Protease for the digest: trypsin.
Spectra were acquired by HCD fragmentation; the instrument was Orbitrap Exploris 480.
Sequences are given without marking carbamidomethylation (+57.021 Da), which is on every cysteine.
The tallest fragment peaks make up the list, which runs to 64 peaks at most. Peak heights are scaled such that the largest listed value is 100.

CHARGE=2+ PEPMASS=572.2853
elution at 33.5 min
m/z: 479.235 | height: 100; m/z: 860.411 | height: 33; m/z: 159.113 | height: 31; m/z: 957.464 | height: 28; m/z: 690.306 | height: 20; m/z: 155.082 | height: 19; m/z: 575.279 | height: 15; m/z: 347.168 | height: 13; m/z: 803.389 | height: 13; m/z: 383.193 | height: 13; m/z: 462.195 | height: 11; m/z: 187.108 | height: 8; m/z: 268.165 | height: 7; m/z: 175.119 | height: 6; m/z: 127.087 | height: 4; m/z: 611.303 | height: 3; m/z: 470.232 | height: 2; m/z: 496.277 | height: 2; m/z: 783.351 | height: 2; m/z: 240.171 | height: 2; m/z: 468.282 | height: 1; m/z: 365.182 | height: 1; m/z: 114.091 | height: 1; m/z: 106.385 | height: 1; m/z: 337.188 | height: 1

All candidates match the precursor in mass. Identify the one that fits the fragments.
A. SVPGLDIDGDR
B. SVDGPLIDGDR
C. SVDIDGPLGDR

A - SVPGLDIDGDR.

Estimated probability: 99%
Peak labels: y9^2+ = 479.235 | y8 = 860.411 | a2 = 159.113 | y9 = 957.464 | y6 = 690.306 | int(PG) = 155.082 | y5 = 575.279 | y3 = 347.168 | y7 = 803.389 | int(PGLD) = 383.193 | y4 = 462.195 | b2 = 187.108 | int(PGL) = 268.165 | y1 = 175.119 | int(PG-CO) = 127.087 | int(PGLDID) = 611.303 | y9-H2O^2+ = 470.232 | int(PGLDI) = 496.277